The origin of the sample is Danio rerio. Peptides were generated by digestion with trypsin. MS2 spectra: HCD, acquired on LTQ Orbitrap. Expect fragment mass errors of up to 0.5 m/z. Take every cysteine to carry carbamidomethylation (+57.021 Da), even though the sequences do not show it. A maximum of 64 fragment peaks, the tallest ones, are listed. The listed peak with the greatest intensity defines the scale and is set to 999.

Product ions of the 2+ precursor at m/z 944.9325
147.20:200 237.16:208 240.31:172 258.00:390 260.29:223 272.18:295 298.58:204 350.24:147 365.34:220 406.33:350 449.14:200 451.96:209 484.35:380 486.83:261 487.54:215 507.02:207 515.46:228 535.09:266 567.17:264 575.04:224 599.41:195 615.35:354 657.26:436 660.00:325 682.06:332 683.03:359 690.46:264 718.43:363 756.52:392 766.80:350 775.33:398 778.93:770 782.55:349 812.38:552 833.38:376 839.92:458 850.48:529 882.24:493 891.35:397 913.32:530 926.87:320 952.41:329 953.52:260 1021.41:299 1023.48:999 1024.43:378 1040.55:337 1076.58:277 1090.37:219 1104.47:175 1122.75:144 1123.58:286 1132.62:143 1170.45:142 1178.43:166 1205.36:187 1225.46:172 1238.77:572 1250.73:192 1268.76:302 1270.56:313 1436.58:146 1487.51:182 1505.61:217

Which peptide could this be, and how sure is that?
M(ox)ETNM(ox)QVASFAYSHIK 0.99

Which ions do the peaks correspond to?
147.20: y1, 260.29: y2, 484.35: y4, 718.43: y6, 952.41: y8, 1023.48: y9, 1122.75: y10, 1250.73: y11, 756.52: y13++, 690.46: y12-H2O++, 1225.46: b11-NH3, 350.24: a3

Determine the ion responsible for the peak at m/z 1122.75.
That peak, m/z 1122.75, is y10: the last 10 residues (VASFAYSHIK), charge 1+.

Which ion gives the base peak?
The ion y9 accounts for m/z 1023.48: the last 9 residues (ASFAYSHIK), charge 1+.